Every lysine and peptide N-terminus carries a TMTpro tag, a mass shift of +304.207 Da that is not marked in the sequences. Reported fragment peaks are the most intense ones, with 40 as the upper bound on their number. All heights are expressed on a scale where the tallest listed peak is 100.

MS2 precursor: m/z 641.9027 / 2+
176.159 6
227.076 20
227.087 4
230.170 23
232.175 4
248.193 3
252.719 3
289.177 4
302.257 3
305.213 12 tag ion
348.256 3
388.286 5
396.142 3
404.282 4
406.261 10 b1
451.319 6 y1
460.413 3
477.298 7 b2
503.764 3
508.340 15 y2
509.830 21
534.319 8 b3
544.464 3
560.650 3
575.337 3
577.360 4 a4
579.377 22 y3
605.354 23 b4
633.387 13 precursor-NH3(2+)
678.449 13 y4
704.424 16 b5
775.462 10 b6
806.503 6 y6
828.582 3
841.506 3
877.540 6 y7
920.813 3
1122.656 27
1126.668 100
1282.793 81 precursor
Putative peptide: TAGAVAGK - 99%
Chemical formula: C44[13C]14H101N11[15N]4O16
Calculated monoisotopic mass: 1281.7902 Da
Precursor error: +0.5 ppm
Intensity explained: 49%
Order not shown by the fragments: none

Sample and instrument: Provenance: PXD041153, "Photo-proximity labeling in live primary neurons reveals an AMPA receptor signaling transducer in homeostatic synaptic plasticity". The sample: organism: Rattus norvegicus; material: primary neurons. The digestion used trypsin. Measured on Orbitrap Exploris 480. Fragment peaks have been charge-reduced to 1+ wherever their charge could be determined.